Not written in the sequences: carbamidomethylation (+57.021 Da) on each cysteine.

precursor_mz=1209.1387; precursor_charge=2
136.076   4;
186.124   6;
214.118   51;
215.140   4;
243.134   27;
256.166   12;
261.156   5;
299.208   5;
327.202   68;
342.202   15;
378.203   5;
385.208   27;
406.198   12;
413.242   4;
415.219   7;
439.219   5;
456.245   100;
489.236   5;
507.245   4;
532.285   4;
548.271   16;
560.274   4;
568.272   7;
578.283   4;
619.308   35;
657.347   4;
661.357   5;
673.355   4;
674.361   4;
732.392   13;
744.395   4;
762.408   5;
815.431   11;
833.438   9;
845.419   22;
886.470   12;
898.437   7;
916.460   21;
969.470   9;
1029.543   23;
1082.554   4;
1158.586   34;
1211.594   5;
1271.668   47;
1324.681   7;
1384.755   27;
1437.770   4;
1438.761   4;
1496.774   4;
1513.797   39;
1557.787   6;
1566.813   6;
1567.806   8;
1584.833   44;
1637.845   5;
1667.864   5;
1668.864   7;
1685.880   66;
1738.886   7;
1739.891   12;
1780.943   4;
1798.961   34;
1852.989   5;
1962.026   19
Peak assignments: {"261.16": "y2 +NK", "532.29": "y4 +RD", "674.36": "y6 +AA", "845.42": "y8 +GN", "916.46": "y9 +A", "1029.54": "y10 +L", "1158.59": "y11 +E", "1271.67": "y12 +L", "1384.76": "y13 +I", "1513.80": "y14 +E", "1584.83": "y15 +A", "1685.88": "y16 +T", "1798.96": "y17 +L", "1962.03": "y18 +Y", "214.12": "b2 +(carb)-AV", "327.20": "b3 +L", "456.25": "b4 +E", "619.31": "b5 +Y", "732.39": "b6 +L", "833.44": "b7 +T", "1496.77": "y14-NH3", "1566.81": "y15-H2O", "1567.81": "y15-NH3", "1667.86": "y16-H2O", "1668.86": "y16-NH3", "1780.94": "y17-H2O", "815.43": "b7-H2O", "886.47": "b8-H2O", "186.12": "a2", "299.21": "a3", "215.14": "int. LT", "243.13": "int. LE", "342.20": "int. VLE", "378.20": "int. YLT", "406.20": "int. LEY", "415.22": "int. LTAE", "507.25": "int. EYLT", "136.08": "Y immonium"}
Leading candidate: (carb)-AVLEYLTAEILELAGNAARDNK 99%
Modifications: carbamylation on the N-terminus
Molecular formula: C105H173N29O36
Calculated mass: 2416.2598 Da
Share of listed intensity explained: 82%
Precursor neutral mass: 2416.263 Da

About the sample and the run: The sample material stems from Homo sapiens. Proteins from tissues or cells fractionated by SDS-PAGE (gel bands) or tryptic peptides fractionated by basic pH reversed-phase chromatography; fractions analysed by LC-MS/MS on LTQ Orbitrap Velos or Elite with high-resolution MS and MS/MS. Experimental condition: clinical group: histologically normal; time: adult; material: natural killer cells; extract: basic reversed-phase peptide fractionation; method: basic reversed-phase fractionation, LTQ Orbitrap Elite; fraction: 02. The experiment used HCD for fragmentation.